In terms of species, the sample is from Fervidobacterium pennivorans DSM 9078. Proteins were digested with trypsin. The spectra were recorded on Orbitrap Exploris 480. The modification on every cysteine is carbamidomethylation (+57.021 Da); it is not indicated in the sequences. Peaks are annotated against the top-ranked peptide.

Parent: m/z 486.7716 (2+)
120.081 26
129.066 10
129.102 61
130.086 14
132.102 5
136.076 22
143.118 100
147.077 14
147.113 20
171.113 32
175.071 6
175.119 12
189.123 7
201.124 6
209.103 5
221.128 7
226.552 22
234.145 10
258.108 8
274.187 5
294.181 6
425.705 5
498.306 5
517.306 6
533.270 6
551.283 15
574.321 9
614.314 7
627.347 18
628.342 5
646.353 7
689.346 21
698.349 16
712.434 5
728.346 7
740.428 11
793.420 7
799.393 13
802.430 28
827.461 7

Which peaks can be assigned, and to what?
  132.102 y1 +L
  189.123 y2 +G
  574.321 y5 +KEQ
  689.346 y6 +D
  802.430 y7 +L
  171.113 b2 +AV
  143.118 a2

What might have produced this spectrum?
AVLDKEQGL
Chance of being right: 0.99